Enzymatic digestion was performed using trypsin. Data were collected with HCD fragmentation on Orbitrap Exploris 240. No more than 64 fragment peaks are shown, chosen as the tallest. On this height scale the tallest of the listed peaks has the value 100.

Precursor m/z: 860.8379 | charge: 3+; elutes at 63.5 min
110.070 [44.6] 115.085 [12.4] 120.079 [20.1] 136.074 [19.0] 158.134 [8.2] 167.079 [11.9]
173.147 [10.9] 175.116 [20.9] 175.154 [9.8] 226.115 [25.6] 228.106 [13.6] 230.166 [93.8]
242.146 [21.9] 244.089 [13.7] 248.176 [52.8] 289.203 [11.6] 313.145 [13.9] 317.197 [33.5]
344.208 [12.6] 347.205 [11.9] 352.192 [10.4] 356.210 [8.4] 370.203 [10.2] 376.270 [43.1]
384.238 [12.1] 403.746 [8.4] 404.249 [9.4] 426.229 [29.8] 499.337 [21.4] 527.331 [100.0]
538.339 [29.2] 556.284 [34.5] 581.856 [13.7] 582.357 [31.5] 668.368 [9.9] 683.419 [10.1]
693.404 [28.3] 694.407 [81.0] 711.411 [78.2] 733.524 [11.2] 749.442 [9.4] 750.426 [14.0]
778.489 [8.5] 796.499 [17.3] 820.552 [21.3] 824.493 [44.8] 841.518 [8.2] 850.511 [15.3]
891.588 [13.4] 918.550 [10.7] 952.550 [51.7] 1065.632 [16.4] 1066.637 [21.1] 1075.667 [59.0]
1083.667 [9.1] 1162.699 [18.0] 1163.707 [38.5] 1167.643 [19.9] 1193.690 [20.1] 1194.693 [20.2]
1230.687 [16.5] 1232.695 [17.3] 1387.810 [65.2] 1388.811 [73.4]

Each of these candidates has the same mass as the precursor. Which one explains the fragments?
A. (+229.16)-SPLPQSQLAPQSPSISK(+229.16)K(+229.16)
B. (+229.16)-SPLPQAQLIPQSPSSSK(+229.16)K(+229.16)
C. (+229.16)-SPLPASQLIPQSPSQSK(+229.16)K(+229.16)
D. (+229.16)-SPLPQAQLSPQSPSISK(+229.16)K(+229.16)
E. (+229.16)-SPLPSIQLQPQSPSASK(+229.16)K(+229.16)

Option E, (+229.16)-SPLPSIQLQPQSPSASK(+229.16)K(+229.16). How many b and y ions does each candidate match? 5 for A, 5 for B, 5 for C, 5 for D and 17 for E.

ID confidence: almost certain
Peak identities: 226.115 is int QP, 230.166 is tag ion, 242.146 is int IQ, 289.203 is a1, 313.145 is int PQS, 317.197 is b1, 370.203 is int QLQ, 376.270 is y1, 426.229 is int PSIQ, 499.337 is a3, 527.331 is b3, 538.339 is y6^2+, 581.856 is y7^2+, 683.419 is a5, 693.404 is b5-H2O, 694.407 is y9^2+, 711.411 is b5, 733.524 is y2, 796.499 is a6, 820.552 is y3, 824.493 is b6, 891.588 is y4, 952.550 is b7, 1065.632 is b8, 1066.637 is b8 13C, 1075.667 is y6, 1162.699 is y7, 1193.690 is b9, 1194.693 is b9 13C, 1387.810 is y9, 1388.811 is y9 13C